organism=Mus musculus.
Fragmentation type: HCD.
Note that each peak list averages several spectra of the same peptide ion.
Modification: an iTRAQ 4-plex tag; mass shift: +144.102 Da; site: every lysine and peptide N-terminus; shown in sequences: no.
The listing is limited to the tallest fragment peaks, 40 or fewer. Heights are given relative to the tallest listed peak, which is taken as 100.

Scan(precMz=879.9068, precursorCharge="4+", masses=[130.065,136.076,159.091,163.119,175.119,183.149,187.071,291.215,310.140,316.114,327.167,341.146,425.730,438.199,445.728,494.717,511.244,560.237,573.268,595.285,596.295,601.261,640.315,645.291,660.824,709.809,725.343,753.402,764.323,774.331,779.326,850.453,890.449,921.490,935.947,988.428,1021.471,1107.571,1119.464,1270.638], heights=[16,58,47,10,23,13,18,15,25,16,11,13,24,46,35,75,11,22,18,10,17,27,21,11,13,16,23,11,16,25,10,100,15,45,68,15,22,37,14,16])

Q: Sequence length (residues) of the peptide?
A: 27 residues in total.

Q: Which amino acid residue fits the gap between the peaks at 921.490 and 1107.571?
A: The interval measures 186.081 and matches tryptophan (W), residue mass 186.079.

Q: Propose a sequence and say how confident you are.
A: LRS(+79.97)YEDMIGEEVPPDQYYWAPLAQHER - 99%

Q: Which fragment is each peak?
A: 850.453 [y(7)], 494.717 [b(6)(2+)], 935.947 [y(15)(2+)], 136.076 [imm Y], 159.091 [imm W], 438.199 [PPDQ internal], 921.490 [y(8)], 1107.571 [y(9)], 445.728 [b(6)-H3PO4(2+)], 601.261 [PPDQY internal], 310.140 [PPD internal], 774.331 [b(11)(2+)], 425.730 [y(7)(2+)], 725.343 [b(11)-H3PO4(2+)], 175.119 [y(1)], 560.237 [b(7)(2+)], 640.315 [y(5)], 187.071 [GE internal], 596.295 [b(9)-H3PO4(2+)], 764.323 [PPDQYY internal], 1270.638 [y(10)], 709.809 [b(10)(2+)], 316.114 [GEE internal], 890.449 [b(6)-H3PO4], 988.428 [b(6)], 1119.464 [b(7)], 660.824 [b(10)-H3PO4(2+)], 341.146 [PDQ internal], 753.402 [y(6)], 511.244 [b(7)-H3PO4(2+)], 645.291 [b(9)(2+)]

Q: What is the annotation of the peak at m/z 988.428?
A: m/z 988.428 is labelled b(6), which refers to the first 6 residues (LRSYED), charge 1+.

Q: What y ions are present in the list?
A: y1, y5, y6, y7, y8, y9, y10 and y15.

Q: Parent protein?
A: Catenin delta-1 (Ctnnd1, P30999), residues 318 to 344.